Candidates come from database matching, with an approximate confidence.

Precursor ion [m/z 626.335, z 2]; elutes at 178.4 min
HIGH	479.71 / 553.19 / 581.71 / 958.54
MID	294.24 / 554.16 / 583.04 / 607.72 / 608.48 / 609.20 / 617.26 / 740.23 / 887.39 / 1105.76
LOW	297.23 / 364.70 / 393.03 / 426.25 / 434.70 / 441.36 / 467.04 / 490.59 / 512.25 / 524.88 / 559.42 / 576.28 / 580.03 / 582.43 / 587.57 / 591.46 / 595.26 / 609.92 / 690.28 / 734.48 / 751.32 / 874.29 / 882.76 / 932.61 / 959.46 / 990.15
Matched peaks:
* 294.24 = y3 +FGA
* 512.25 = y5 +FA
* 740.23 = b4
* 887.39 = b5 +F
* 958.54 = b6 +A
* 1105.76 = b7 +F
* 559.42 = b3-H2O
* 617.26 = precursor-H2O 2+
* 959.46 = b6 iso1
Call: [+229.1629]-LFSYFAFGA
Conf.: 0.99
Modified residues: a TMT 6/10/11-plex tag on the N-terminus; Bond coverage: 4 of 8; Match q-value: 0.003; Protein: Xanthine dehydrogenase (PAPYR_3035, A0ABQ8USU5); Location: 1232-1240; Taxon: Paratrimastix pyriformis

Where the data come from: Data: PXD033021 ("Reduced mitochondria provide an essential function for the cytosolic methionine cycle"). Source organism: Paratrimastix pyriformis. The peptides result from digestion with trypsin. The instrument was Orbitrap Fusion, and the fragmentation method was CID. Fragments were measured at unit resolution, so match them within 0.5 m/z.